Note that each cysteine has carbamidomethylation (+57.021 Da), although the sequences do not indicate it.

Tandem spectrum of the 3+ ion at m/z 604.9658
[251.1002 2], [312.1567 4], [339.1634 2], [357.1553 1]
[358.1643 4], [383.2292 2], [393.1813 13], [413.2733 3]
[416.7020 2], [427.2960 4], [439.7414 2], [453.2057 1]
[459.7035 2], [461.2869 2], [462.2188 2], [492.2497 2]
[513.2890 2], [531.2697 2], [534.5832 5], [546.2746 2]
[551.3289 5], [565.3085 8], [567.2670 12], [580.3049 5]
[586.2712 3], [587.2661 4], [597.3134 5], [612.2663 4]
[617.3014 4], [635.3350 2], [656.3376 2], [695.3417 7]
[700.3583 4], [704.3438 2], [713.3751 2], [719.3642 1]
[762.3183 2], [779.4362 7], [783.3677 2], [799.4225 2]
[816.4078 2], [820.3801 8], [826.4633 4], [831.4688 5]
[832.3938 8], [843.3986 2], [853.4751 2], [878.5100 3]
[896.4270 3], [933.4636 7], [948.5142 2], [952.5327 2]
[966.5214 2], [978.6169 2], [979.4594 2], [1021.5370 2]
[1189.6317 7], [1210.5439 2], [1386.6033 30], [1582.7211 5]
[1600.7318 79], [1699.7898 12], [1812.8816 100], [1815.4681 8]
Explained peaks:
- y_4, 580.3049
- y_5, 695.3417
- y_6, 832.3938
- y_6^2, 416.7020
- y_7, 979.4594
- y_9^2, 612.2663
- y_10, 1386.6033
- y_11, 1600.7318
- y_12, 1699.7898
- b_3, 427.2960
- b_9^2, 617.3014
- y_5-H2O^2, 339.1634
- y_11-H2O, 1582.7211
- b_6-H2O, 816.4078
- prec, 1812.8816
First choice: LVK[hydroxyisobutyryl]YDEFHDYLER (0.90)
Modified residues: hydroxyisobutyrylation on K3
Error: +1.4 ppm
Backbone bonds with an ion: 8 of 12
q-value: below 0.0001
Source protein: Ubiquitin carboxyl-terminal hydrolase 47 (Usp47, Q8BY87)
Stretches of unproven order: D5-E6, Y10-R13

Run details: Sample organism: Mus musculus. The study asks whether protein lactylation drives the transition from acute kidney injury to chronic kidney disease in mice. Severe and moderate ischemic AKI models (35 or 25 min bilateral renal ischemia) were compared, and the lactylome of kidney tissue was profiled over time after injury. Sample details: material: kidney. Protease: trypsin. MS/MS acquired on timsTOF Pro. Peaks come from MaxQuant's processed lists, in which most multiply charged fragments are given as 1+.